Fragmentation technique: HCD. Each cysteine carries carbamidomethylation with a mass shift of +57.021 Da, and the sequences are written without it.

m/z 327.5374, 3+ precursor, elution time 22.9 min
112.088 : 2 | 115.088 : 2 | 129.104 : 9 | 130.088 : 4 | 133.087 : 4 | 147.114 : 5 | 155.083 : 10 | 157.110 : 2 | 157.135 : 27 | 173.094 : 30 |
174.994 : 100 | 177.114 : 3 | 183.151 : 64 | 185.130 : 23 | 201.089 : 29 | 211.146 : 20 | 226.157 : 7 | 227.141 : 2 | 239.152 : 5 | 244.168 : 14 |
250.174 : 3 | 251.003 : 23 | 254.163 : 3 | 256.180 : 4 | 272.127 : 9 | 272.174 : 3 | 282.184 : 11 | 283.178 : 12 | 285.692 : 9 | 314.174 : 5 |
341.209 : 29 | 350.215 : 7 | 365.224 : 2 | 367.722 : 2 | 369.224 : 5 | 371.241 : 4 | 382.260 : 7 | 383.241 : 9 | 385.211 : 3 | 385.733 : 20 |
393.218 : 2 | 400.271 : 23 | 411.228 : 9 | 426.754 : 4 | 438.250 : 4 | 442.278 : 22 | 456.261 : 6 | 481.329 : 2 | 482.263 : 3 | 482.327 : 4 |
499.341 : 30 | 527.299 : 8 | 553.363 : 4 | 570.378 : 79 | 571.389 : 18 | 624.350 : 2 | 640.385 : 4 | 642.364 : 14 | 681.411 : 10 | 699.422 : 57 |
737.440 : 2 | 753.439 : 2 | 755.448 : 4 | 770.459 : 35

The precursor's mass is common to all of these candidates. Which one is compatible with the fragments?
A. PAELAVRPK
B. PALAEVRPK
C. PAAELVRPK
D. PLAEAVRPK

Answer: D
The b and y ions that match come to 12 for A, 12 for B, 10 for C and 18 for D.

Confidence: 99%
Marked peaks:
112.09,immonium R-NH3
129.10,y1-H2O
130.09,y1-NH3
147.11,y1
157.14,internal LA-CO
173.09,internal AE-CO
183.15,a2
185.13,internal LA
201.09,internal AE
211.15,b2
226.16,y2-H2O
227.14,y2-NH3
244.17,y2
250.17,y4 2+
254.16,internal RP
256.18,internal VR
272.13,internal AEA
282.18,b3
285.69,y5 2+
314.17,internal LAE
341.21,y6-H2O 2+
350.22,y6 2+
369.22,b7 2+
382.26,y3-H2O
383.24,y3-NH3
385.21,internal LAEA
385.73,y7 2+
393.22,b4-H2O
400.27,y3
411.23,b4
442.28,y8 2+
456.26,internal EAVR
481.33,y4-H2O
482.26,b5
499.34,y4
570.38,y5
681.41,y6-H2O
699.42,y6
737.44,b7
753.44,y7-NH3
770.46,y7